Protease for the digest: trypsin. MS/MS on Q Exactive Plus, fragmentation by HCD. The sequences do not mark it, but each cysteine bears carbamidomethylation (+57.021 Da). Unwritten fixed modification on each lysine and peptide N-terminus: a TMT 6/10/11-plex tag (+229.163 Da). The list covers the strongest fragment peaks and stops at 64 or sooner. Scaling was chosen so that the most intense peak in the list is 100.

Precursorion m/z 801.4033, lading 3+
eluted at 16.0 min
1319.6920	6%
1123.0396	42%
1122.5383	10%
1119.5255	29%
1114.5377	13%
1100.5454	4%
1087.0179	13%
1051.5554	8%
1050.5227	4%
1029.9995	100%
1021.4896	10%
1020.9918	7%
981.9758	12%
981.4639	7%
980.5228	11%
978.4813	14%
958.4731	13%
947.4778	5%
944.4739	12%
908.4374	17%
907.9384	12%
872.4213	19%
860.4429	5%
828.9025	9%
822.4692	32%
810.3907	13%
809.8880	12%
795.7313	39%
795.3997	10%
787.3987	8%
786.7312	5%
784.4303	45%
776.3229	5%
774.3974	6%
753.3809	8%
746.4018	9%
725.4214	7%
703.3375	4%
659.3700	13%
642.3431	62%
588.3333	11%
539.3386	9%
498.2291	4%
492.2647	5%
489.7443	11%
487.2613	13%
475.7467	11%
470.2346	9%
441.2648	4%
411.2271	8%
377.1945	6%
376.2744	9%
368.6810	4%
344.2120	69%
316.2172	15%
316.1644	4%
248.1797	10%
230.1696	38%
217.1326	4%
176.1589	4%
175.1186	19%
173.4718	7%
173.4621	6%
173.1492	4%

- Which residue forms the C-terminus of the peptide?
  It is arginine (R).

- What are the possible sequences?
  NPFASGGSGDTNAGRPSLPSQR
Probability: 0.99

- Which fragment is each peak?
  175.1186 -> y1 | 487.2613 -> y4 | 784.4303 -> y7 | 642.3431 -> y12++ | 828.9025 -> y17++ | 872.4213 -> y18++ | 907.9384 -> y19++ | 981.4639 -> y20++ | 1029.9995 -> y21++ | 344.2120 -> b1 | 441.2648 -> b2 | 588.3333 -> b3 | 659.3700 -> b4 | 746.4018 -> b5 | 860.4429 -> b7 | 947.4778 -> b8 | 1119.5255 -> b10 | 809.8880 -> b15++ | 958.4731 -> b18++ | 1050.5227 -> b20++ | 1114.5377 -> b21++ | 470.2346 -> y4-NH3 | 980.5228 -> y9-NH3 | 1051.5554 -> y10-NH3 | 1020.9918 -> y21-H2O++ | 1021.4896 -> y21-NH3++ | 316.2172 -> a1 | 795.3997 -> p-H2O+++ | 795.7313 -> p-NH3+++ | 316.1644 -> int. PFA | 230.1696 -> cleaved tag | 810.3907 -> b15++ M+1 | 908.4374 -> y19++ M+1